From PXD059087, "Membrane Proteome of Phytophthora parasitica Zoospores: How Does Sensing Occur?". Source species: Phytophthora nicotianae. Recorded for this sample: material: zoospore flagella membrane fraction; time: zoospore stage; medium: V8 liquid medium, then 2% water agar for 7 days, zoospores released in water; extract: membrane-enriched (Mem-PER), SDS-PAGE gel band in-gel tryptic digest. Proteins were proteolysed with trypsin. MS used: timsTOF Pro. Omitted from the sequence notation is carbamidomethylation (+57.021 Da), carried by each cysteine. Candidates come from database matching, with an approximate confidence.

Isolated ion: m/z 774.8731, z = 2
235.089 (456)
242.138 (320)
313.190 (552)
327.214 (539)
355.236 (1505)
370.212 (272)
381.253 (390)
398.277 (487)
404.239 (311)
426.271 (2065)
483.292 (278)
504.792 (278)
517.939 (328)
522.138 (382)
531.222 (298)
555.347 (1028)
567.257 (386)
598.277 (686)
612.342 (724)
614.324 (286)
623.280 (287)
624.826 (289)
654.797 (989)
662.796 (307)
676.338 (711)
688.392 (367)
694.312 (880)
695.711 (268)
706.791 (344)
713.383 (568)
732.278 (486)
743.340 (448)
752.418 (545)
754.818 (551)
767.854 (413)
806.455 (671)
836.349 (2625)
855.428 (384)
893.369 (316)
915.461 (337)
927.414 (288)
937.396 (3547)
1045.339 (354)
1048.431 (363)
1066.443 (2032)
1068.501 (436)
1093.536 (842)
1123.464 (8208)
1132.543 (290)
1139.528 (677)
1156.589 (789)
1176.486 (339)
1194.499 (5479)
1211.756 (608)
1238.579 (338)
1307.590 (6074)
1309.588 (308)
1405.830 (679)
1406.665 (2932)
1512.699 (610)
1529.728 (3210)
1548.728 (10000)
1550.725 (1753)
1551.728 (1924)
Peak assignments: 836.349 = y(7), 937.396 = y(8) +T, 1066.443 = y(9) +E, 1123.464 = y(10) +G, 1194.499 = y(11) +A, 1307.590 = y(12) +I, 1406.665 = y(13) +V, 355.236 = b(4), 426.271 = b(5) +A, 483.292 = b(6) +G, 612.342 = b(7) +E, 713.383 = b(8) +T, 1048.431 = y(9)-H2O, 1176.486 = y(11)-H2O, 398.277 = a(5), 1548.728 = p
Likeliest peptide: AAVIAGETCEEDGVK [0.99]
Mods: only the fixed ones
Mass error: +11.6 ppm
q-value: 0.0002
Neutral mass: 1547.732 Da
Residues the ladder does not order: C9-K15